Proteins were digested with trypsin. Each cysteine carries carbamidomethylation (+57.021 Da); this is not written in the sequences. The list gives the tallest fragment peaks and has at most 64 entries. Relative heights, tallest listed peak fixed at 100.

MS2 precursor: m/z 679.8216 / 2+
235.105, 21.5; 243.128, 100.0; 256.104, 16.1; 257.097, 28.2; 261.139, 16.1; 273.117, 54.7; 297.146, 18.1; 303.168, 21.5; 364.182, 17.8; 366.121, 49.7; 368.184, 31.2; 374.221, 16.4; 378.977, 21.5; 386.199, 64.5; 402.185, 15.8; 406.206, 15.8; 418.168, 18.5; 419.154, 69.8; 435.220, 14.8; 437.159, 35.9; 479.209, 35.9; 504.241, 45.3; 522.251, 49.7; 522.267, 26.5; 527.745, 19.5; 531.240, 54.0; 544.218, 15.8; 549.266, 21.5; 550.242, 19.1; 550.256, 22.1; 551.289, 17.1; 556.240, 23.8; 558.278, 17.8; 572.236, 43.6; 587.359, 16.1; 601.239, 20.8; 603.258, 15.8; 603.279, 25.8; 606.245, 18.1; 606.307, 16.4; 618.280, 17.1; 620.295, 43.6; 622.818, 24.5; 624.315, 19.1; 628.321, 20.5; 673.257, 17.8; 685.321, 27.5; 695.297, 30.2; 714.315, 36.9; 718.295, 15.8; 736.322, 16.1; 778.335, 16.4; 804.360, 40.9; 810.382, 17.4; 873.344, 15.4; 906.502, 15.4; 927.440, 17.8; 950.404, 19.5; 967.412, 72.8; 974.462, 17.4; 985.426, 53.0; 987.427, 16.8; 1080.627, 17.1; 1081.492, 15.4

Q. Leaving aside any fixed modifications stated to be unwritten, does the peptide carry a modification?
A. Nope.

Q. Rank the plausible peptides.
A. GNTLYADSYLEI
Certainty: high, 99%

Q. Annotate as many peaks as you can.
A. 243.128 y2-H2O | 967.412 b9-H2O | 386.199 b4 | 273.117 b3 | 531.240 b5-H2O | 985.426 b9 | 620.295 b6 | 804.360 b8-H2O | 437.159 internal-YADS | 479.209 internal-DSYL | 368.184 b4-H2O | 603.279 b6-NH3 | 549.266 b5 | 624.315 y5 | 364.182 internal-SYL | 810.382 y7 | 374.221 y3 | 606.307 y5-H2O | 261.139 y2 | 718.295 b7-NH3 | 1081.492 b10-NH3

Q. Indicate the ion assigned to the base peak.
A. At m/z 243.128: y2-H2O, corresponding to the last 2 residues (EI), charge 1+ after loss of water.

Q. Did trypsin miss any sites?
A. It has none.

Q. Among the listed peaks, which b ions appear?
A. b3, b4, b5, b6 and b9.

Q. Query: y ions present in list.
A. y2, y3, y5 and y7.